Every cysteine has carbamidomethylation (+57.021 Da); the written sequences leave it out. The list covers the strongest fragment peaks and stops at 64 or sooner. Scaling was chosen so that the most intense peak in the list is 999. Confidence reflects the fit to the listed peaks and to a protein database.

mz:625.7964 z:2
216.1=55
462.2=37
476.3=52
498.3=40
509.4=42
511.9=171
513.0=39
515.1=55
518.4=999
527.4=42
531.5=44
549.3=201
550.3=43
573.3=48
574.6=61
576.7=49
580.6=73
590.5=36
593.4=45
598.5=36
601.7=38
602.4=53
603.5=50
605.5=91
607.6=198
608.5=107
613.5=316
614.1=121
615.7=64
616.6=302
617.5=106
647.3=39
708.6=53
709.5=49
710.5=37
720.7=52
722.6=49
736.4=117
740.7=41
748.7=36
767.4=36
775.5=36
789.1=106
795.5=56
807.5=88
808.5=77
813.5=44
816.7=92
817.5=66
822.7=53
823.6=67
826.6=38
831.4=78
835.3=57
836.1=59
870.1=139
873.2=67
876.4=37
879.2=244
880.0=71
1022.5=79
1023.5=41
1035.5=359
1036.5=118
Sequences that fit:
1. TNPMAMETISR | 99%
Elemental formula: C50H87N15O18S2
Precursor error: -1.0 ppm
Intensity explained: 37%
Backbone bonds with an ion: 6 of 10
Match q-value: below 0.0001
Neutral mass: 1249.578 Da
Fragment ions:
| m/z | ion |
|---|---|
| 476.3 | y4 |
| 605.5 | y5 |
| 736.4 | y6 |
| 807.5 | y7 |
| 1035.5 | y9 |
| 518.4 | y9²⁺ |
| 216.1 | b2 |
| 775.5 | b7 |
| 876.4 | b8 |
| 498.3 | b5-NH3 |
| 616.6 | prec-H2O²⁺ |
| 1036.5 | y9 isotope |

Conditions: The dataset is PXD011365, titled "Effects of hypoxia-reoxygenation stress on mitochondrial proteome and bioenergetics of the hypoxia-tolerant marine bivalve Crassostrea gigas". Organism of origin: Magallana gigas. The sample: material: gill mitochondria; extract: phosphoprotein-enriched mitochondrial proteins. Enzyme used for proteolysis: trypsin. Fragment tolerance: 0.5 m/z.